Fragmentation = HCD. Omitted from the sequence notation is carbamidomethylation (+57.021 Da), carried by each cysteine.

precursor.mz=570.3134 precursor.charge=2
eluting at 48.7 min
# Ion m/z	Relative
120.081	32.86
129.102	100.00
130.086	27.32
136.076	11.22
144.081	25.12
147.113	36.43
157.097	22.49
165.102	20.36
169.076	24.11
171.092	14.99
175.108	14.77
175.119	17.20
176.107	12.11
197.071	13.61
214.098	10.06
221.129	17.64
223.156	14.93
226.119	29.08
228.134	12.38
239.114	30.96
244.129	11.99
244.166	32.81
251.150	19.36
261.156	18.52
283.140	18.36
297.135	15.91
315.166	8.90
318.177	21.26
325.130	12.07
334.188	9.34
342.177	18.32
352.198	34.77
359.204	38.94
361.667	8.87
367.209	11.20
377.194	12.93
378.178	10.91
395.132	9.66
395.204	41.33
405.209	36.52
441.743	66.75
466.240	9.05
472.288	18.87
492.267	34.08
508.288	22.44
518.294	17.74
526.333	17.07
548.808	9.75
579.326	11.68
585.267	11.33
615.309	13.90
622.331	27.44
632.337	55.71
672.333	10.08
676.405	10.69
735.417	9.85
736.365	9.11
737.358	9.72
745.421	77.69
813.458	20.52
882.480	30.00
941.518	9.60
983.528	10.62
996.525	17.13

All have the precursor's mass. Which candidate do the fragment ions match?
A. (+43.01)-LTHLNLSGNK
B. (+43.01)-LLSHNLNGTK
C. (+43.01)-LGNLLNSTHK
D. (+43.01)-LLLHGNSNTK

Chosen: A ((+43.01)-LTHLNLSGNK). Series b and y, matched ions: 16 for A, 4 for B, 4 for C and 4 for D.

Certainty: confident
Fragment assignments: 129.102 is a1, 130.086 is y1-NH3, 147.113 is y1, 157.097 is b1, 223.156 is HL-CO internal, 228.134 is LN internal, 239.114 is TH internal, 244.129 is y2-NH3, 251.150 is HL internal, 261.156 is y2, 315.166 is NLS internal, 318.177 is y3, 334.188 is THL-H2O internal, 352.198 is THL internal, 359.204 is b6-H2O^2+, 367.209 is a3, 377.194 is b3-H2O, 395.204 is b3, 405.209 is y4, 441.743 is y8^2+, 466.240 is THLN internal, 492.267 is y9^2+, 508.288 is b4, 518.294 is y5, 615.309 is y6-NH3, 622.331 is b5, 632.337 is y6, 735.417 is b6, 745.421 is y7, 882.480 is y8, 983.528 is y9